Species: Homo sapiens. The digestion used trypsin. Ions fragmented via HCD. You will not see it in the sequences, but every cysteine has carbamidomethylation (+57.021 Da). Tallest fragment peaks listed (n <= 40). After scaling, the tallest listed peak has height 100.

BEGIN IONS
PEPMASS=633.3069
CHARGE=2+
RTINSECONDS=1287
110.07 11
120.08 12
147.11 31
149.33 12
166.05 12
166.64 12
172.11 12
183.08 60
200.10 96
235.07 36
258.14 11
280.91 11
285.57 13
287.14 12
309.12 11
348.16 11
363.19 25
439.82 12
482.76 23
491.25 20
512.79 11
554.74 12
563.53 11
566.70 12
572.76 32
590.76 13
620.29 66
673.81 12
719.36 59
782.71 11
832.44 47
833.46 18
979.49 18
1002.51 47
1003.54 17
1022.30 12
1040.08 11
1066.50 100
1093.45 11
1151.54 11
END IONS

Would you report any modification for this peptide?
Yes, it bears oxidation on M4.

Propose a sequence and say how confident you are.
AQSM(ox)LVEQSEK [99%]

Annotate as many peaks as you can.
147.11 is y1, 172.11 is a2, 183.08 is b2-NH3, 200.10 is b2, 235.07 is internal SM(ox), 258.14 is y2-H2O, 287.14 is b3, 348.16 is internal SM(ox)L, 363.19 is y3, 491.25 is y4, 620.29 is y5, 719.36 is y6, 832.44 is y7, 979.49 is y8, 1002.51 is y9-CH4SO, 1066.50 is y9

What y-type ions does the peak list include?
y1, y3, y4, y5, y6, y7, y8 and y9.

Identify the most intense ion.
The ion at m/z 1066.50 is y9, corresponding to the last 9 residues (SMLVEQSEK), charge 1+.

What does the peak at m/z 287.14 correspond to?
That peak, m/z 287.14, is b3: the first 3 residues (AQS), charge 1+.